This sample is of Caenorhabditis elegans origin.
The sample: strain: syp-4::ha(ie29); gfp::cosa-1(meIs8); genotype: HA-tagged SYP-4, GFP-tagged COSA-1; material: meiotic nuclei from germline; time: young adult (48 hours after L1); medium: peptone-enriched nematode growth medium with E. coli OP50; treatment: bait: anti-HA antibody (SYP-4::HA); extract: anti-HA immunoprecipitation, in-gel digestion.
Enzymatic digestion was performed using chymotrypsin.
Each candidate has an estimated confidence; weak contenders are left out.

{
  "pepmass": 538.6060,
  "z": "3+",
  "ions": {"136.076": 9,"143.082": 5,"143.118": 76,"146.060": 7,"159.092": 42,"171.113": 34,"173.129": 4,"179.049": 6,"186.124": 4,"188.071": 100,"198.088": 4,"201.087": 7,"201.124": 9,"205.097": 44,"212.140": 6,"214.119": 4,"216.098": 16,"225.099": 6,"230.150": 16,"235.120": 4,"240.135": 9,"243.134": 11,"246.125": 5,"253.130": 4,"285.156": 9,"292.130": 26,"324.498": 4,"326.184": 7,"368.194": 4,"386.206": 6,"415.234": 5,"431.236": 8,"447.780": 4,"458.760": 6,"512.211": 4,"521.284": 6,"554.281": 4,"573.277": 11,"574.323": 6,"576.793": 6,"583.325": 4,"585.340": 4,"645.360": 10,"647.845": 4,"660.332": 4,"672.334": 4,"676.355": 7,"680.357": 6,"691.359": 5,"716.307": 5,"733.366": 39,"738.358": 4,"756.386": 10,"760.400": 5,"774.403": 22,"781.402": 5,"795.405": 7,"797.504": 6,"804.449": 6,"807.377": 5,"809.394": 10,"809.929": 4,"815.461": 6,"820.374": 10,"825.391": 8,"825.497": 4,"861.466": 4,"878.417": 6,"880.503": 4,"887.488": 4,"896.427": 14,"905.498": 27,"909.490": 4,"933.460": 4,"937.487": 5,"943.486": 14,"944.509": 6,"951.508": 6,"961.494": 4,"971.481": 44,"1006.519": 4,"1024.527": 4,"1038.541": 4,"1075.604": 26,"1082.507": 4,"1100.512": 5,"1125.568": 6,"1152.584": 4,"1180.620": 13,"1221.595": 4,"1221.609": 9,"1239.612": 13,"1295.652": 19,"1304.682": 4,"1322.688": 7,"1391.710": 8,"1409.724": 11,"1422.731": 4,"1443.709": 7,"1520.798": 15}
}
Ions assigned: a2 (143.118) | y1 (205.097) | Imm-W (159.092) | b2 (171.113) | y2 (292.130) | b14 (1409.724) | b3 (285.156) | b14-H2O (1391.710) | b13 (1322.688) | y13 (1443.709) | b4 (386.206) | y10 (1100.512) | internal NTKA (415.234) | y6 (716.307) | b6 (585.340) | b13-H2O (1304.682) | y10-H2O (1082.507) | b9-H2O (880.503) | b4-H2O (368.194)
Putative IDs:
* AVNTKAGKQHSAESW, probability 99%
Molecular formula: C69H108N22O23 | Theoretical neutral mass: 1612.7958 Da | Matched intensity: 29% | Protein's organism: Caenorhabditis elegans | Measured neutral mass: 1612.796 Da | Residues the ladder does not order: A1-V2, G7-Q9, H10-E13